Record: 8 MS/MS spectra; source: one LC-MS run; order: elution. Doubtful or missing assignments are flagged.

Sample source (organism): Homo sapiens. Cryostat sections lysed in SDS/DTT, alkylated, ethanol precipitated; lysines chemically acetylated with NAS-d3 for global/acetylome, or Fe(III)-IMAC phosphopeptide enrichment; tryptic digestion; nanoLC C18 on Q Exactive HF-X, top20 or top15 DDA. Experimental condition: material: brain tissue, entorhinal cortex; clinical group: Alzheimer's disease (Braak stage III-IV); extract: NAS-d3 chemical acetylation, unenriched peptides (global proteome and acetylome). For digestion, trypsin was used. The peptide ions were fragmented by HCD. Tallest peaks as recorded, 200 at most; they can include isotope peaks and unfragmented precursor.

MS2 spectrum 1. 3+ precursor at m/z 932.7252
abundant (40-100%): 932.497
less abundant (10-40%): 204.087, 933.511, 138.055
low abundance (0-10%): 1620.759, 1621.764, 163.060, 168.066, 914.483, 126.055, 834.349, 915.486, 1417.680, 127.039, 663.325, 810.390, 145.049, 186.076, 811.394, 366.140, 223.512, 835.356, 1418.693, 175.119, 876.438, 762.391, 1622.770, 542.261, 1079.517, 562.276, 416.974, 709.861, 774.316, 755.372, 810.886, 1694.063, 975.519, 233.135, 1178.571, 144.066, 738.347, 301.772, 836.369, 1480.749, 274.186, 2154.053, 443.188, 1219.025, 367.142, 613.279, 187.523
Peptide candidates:
  AENQVN[+1378.4757]VTC[+57.0215]QVR - good
Share of listed intensity explained: 35%
Backbone bonds with an ion: 7 of 11
Order taken from the database: A1-Q4, C9-Q10
Fragment assignments:
138.055 → HexNAc fragment oxonium
144.066 → HexNAc fragment oxonium
168.066 → HexNAc-2H2O oxonium
175.119 → y1
186.076 → HexNAc-H2O oxonium
204.087 → HexNAc oxonium
274.186 → y2
366.140 → HexHexNAc oxonium
367.142 → HexHexNAc oxonium M+1
443.188 → b4
542.261 → b5
562.276 → y4
663.325 → y5
738.347 → b7-NH3
755.372 → b7
762.391 → y6
876.438 → y7
975.519 → y8
1417.680 → Y0
1418.693 → Y0 M+1
1620.759 → Y1
1621.764 → Y1 M+1
1622.770 → Y1 M+2

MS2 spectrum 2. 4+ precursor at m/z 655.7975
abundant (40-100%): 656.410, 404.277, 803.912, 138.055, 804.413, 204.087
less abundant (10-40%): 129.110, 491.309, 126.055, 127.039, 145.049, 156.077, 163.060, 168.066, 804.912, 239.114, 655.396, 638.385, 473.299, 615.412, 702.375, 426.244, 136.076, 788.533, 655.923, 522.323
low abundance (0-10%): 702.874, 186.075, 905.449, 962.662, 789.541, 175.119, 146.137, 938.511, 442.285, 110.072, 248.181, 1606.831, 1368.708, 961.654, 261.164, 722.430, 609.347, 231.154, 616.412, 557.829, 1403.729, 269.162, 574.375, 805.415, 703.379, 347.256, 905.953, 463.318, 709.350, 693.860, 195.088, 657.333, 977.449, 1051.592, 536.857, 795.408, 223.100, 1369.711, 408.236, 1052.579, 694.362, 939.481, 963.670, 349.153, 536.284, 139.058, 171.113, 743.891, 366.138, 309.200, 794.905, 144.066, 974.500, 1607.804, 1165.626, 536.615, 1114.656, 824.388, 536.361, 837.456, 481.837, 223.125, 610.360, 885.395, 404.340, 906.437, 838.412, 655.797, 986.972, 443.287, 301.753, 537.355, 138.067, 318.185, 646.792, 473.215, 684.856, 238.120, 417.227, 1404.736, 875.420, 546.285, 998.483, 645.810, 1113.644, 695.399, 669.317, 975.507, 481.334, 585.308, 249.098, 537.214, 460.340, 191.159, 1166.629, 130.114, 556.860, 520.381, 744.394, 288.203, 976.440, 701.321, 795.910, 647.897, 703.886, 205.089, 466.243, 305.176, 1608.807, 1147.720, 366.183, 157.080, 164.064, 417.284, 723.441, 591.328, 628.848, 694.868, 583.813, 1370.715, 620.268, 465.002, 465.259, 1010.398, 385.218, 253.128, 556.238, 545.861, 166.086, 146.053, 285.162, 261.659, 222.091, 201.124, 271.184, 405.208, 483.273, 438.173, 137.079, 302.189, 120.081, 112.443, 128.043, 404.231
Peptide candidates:
  THN[+1216.4229]LTDLSPHLR - good
Share of listed intensity explained: 34%
Backbone bonds with an ion: 8 of 11
Order taken from the database: T1-H2, P9-L11
Fragment assignments:
110.072 → Imm-H
138.055 → HexNAc fragment oxonium
139.058 → HexNAc fragment oxonium M+1
144.066 → HexNAc fragment oxonium
168.066 → HexNAc-2H2O oxonium
175.119 → y1
186.075 → HexNAc-H2O oxonium
204.087 → HexNAc oxonium
205.089 → HexNAc oxonium M+1
239.114 → b2
366.138 → HexHexNAc oxonium
408.236 → y3-NH3
466.243 → int HNLT
522.323 → y4
536.284 → Y1+++
536.615 → Y1+++ M+1
609.347 → y5
655.797 → parent++++
702.375 → Y0++
702.874 → Y0++ M+1
703.379 → Y0++ M+2
703.886 → Y0++ M+3
722.430 → y6
795.408 → b7
803.912 → Y1++
804.413 → Y1++ M+1
804.912 → Y1++ M+2
805.415 → Y1++ M+3
837.456 → y7
905.449 → Y2++
905.953 → Y2++ M+1
938.511 → y8
1051.592 → y9
1165.626 → y10
1166.629 → y10 M+1
1403.729 → Y0
1404.736 → Y0 M+1
1606.831 → Y1

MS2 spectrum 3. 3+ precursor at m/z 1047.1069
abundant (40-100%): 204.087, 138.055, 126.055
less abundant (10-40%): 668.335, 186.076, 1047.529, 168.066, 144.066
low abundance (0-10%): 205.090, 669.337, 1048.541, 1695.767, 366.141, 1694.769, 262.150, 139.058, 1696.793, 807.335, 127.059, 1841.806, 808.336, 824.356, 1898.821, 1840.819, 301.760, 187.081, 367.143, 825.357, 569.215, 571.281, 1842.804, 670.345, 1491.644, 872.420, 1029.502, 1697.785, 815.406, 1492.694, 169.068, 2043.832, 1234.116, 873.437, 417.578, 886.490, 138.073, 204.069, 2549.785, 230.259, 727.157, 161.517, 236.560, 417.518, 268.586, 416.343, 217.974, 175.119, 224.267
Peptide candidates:
  FEN[+1647.6132]QTGFPPPDSR - good
Share of listed intensity explained: 72%
Backbone bonds with an ion: 5 of 12
Order taken from the database: F1-T5, P9-D11, S12-R13
Fragment assignments:
138.055 → HexNAc fragment oxonium
139.058 → HexNAc fragment oxonium M+1
144.066 → HexNAc fragment oxonium
168.066 → HexNAc-2H2O oxonium
169.068 → HexNAc-2H2O oxonium M+1
186.076 → HexNAc-H2O oxonium
187.081 → HexNAc-H2O oxonium M+1
204.087 → HexNAc oxonium
205.090 → HexNAc oxonium M+1
262.150 → y2
366.141 → HexHexNAc oxonium
367.143 → HexHexNAc oxonium M+1
571.281 → y5
668.335 → y6
669.337 → y6 M+1
670.345 → y6 M+2
807.335 → b7-NH3
808.336 → b7-NH3 M+1
815.406 → y7
824.356 → b7
825.357 → b7 M+1
872.420 → y8
1694.769 → Y1
1695.767 → Y1 M+1
1840.819 → Y1+Fuc

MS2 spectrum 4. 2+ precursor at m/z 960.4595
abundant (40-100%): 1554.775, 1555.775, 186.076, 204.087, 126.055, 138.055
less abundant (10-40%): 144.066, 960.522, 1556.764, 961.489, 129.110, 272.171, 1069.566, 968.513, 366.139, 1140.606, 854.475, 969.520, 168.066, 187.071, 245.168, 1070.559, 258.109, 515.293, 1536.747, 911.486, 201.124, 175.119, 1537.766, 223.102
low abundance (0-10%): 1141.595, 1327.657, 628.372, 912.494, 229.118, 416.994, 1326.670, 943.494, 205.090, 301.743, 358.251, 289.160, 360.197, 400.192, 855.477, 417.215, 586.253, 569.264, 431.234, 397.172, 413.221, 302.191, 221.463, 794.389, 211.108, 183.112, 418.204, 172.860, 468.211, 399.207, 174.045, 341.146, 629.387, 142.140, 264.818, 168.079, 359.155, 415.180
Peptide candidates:
  EVGEATGGPELSGVPR with O-linked sugar of composition HexNAc1Hex1 (+365.132 Da) (unlocalised) - good
Fragment assignments:
138.055 → HexNAc fragment oxonium
144.066 → HexNAc fragment oxonium
168.066 → HexNAc-2H2O oxonium
175.119 → y1
186.076 → HexNAc-H2O oxonium
187.071 → int GE
201.124 → a2
204.087 → HexNAc oxonium
205.090 → HexNAc oxonium M+1
211.108 → b2-H2O
229.118 → b2
258.109 → int GEA
272.171 → y2
341.146 → int GGPE
359.155 → int GEAT
366.139 → HexHexNAc oxonium
397.172 → b4-H2O
415.180 → b4
468.211 → b5-H2O
515.293 → y5
569.264 → b6-H2O
628.372 → y6
854.475 → y8
855.477 → y8 M+1
911.486 → y9
912.494 → y9 M+1
968.513 → y10
969.520 → y10 M+1
1069.566 → y11
1140.606 → y12
1326.670 → y14
1554.775 → Y0
1555.775 → Y0 M+1

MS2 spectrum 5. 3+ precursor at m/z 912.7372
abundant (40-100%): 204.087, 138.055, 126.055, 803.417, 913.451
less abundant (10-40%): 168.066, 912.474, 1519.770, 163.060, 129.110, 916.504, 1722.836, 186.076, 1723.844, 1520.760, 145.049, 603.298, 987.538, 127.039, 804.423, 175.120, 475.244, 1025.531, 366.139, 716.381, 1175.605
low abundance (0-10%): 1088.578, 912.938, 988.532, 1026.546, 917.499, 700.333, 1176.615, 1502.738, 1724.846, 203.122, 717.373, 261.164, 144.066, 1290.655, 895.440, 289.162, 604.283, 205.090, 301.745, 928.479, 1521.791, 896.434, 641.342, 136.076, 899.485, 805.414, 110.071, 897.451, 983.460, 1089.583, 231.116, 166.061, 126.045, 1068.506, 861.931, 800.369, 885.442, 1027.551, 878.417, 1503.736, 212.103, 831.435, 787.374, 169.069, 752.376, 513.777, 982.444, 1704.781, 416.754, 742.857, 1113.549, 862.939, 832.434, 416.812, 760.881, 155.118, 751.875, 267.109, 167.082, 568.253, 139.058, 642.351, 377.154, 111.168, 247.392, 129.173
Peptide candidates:
  VMN[+1216.4229]STAISLQWNR - good
Share of listed intensity explained: 57%
Backbone bonds with an ion: 11 of 12
Order taken from the database: V1-M2
Fragment assignments:
138.055 → HexNAc fragment oxonium
139.058 → HexNAc fragment oxonium M+1
144.066 → HexNAc fragment oxonium
168.066 → HexNAc-2H2O oxonium
169.069 → HexNAc-2H2O oxonium M+1
175.120 → y1
186.076 → HexNAc-H2O oxonium
203.122 → a2
204.087 → HexNAc oxonium
205.090 → HexNAc oxonium M+1
231.116 → b2
289.162 → y2
366.139 → HexHexNAc oxonium
475.244 → y3
603.298 → y4
604.283 → b6
700.333 → b7-NH3
716.381 → y5
717.373 → b7
787.374 → b8-NH3
803.417 → y6
804.423 → y6 M+1
861.931 → Y1++
899.485 → y7-NH3
916.504 → y7
987.538 → y8
1088.578 → y9
1089.583 → y9 M+1
1175.605 → y10
1176.615 → y10 M+1
1519.770 → Y0
1520.760 → Y0 M+1
1722.836 → Y1
1723.844 → Y1 M+1
1724.846 → Y1 M+2

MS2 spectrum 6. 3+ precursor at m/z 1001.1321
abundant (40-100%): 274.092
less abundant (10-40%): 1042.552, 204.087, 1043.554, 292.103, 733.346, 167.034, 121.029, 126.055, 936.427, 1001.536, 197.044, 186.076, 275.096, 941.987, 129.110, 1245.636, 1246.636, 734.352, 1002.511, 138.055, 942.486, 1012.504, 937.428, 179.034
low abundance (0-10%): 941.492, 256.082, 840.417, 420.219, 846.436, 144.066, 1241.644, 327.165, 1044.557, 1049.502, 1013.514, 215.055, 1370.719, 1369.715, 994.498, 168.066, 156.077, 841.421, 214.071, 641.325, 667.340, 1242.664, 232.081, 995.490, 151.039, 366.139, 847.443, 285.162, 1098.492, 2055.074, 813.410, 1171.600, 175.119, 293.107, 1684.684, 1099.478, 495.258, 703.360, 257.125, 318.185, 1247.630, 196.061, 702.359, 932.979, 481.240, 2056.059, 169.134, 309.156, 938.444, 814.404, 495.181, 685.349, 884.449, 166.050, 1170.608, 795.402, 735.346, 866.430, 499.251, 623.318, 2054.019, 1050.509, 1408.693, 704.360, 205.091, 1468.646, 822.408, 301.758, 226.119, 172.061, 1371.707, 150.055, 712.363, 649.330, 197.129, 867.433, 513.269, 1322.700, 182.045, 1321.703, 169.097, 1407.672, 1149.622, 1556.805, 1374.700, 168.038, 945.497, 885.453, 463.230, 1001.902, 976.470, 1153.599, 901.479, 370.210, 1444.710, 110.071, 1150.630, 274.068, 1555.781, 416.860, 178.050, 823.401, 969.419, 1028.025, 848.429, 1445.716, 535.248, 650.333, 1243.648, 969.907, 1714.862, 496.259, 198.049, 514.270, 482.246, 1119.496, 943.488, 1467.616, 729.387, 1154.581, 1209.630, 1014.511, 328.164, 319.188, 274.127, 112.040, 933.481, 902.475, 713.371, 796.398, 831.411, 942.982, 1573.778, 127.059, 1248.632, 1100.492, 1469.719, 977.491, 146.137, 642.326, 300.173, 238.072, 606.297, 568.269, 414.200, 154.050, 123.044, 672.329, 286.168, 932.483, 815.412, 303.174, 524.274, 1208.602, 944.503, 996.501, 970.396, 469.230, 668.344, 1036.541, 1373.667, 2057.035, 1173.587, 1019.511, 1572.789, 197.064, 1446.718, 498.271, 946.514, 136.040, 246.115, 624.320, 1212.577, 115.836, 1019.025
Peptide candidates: none found

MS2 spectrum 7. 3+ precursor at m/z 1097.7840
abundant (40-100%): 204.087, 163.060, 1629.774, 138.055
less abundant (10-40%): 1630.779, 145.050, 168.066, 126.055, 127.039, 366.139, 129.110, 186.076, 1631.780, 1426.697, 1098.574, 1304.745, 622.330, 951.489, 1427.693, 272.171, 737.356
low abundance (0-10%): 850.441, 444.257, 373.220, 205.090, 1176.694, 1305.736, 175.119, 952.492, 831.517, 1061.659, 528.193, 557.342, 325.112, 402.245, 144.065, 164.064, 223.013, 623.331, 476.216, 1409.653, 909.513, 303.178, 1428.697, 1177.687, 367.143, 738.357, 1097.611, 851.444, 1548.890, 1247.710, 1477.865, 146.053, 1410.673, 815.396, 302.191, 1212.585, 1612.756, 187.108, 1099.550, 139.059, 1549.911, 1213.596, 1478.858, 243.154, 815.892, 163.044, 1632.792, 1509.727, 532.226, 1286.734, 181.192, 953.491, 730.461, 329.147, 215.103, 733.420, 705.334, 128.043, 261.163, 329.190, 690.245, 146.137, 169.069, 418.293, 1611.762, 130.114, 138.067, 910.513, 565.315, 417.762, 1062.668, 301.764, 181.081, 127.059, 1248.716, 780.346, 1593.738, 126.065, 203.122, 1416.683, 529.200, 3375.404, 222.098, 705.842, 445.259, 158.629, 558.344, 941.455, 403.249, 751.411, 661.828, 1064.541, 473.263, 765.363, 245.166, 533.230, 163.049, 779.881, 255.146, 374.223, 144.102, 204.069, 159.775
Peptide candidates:
  DVN[+1864.6342]FTLDGYVQR - good
Share of listed intensity explained: 55%
Backbone bonds with an ion: 10 of 11
Order taken from the database: D1-V2
Fragment assignments:
138.055 → HexNAc fragment oxonium
139.059 → HexNAc fragment oxonium M+1
144.065 → HexNAc fragment oxonium
168.066 → HexNAc-2H2O oxonium
169.069 → HexNAc-2H2O oxonium M+1
175.119 → y1
186.076 → HexNAc-H2O oxonium
187.108 → a2
204.087 → HexNAc oxonium
205.090 → HexNAc oxonium M+1
215.103 → b2
303.178 → y2
329.147 → b3
366.139 → HexHexNAc oxonium
367.143 → HexHexNAc oxonium M+1
402.245 → y3
403.249 → y3 M+1
476.216 → b4
528.193 → Hex2HexNAc oxonium
529.200 → Hex2HexNAc oxonium M+1
565.315 → y4
622.330 → y5
623.331 → y5 M+1
737.356 → y6
738.357 → y6 M+1
815.396 → Y1++
815.892 → Y1++ M+1
850.441 → y7
851.444 → y7 M+1
951.489 → y8
952.492 → y8 M+1
953.491 → y8 M+2
1426.697 → Y0
1427.693 → Y0 M+1
1428.697 → Y0 M+2
1629.774 → Y1
1630.779 → Y1 M+1
1631.780 → Y1 M+2
1632.792 → Y1 M+3

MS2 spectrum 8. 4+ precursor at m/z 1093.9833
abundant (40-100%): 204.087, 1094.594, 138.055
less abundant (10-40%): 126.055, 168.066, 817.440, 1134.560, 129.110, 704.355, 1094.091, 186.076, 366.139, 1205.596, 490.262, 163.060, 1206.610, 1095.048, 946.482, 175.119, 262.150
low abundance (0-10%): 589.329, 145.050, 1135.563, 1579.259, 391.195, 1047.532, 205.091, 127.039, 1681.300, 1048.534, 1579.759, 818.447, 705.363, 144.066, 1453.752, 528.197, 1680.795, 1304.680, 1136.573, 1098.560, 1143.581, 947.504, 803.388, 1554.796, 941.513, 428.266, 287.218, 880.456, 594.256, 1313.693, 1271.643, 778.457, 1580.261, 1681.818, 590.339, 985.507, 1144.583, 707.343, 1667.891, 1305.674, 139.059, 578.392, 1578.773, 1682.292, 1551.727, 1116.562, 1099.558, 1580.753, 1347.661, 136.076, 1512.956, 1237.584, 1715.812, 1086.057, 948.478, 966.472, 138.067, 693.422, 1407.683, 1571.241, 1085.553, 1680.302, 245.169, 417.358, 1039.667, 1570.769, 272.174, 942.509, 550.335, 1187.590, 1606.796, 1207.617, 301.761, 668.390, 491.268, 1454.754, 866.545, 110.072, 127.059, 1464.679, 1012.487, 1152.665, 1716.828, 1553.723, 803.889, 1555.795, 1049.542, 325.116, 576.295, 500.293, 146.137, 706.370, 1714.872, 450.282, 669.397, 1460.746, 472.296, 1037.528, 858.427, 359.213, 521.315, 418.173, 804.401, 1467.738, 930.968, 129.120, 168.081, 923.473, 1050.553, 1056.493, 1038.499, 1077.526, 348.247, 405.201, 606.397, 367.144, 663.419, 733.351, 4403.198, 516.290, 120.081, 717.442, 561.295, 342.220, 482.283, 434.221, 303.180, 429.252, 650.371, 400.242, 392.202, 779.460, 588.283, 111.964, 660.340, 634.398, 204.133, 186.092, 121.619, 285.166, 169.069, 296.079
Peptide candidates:
  LVIHSLDYSDQGN[+1216.4229]YSC[+57.0215]VASTELDVVESR - good
Share of listed intensity explained: 54%
Backbone bonds with an ion: 19 of 27
Order taken from the database: L1-S5, L6-D7, S9-D10, G12-Y14
Fragment assignments:
110.072 → Imm-H
136.076 → Imm-Y
138.055 → HexNAc fragment oxonium
139.059 → HexNAc fragment oxonium M+1
144.066 → HexNAc fragment oxonium
168.066 → HexNAc-2H2O oxonium
169.069 → HexNAc-2H2O oxonium M+1
175.119 → y1
186.076 → HexNAc-H2O oxonium
204.087 → HexNAc oxonium
205.091 → HexNAc oxonium M+1
262.150 → y2
366.139 → HexHexNAc oxonium
367.144 → HexHexNAc oxonium M+1
391.195 → y3
392.202 → y3 M+1
418.173 → int SC[+57.0215]VA
490.262 → y4
491.268 → y4 M+1
528.197 → Hex2HexNAc oxonium
550.335 → b5
589.329 → y5
704.355 → y6
705.363 → y6 M+1
706.370 → y6 M+2
778.457 → b7
779.460 → b7 M+1
803.388 → b14++
803.889 → b14++ M+1
817.440 → y7
818.447 → y7 M+1
941.513 → b8
942.509 → b8 M+1
946.482 → y8
1047.532 → y9
1048.534 → y9 M+1
1049.542 → y9 M+2
1050.553 → y9 M+3
1116.562 → y10-H2O
1134.560 → y10
1135.563 → y10 M+1
1136.573 → y10 M+2
1143.581 → b10
1144.583 → b10 M+1
1187.590 → y11-H2O
1205.596 → y11
1271.643 → b11
1304.680 → y12
1305.674 → y12 M+1
1464.679 → y13
1551.727 → y14
1578.773 → Y0++
1680.302 → Y1++
1680.795 → Y1++ M+1
1681.300 → Y1++ M+2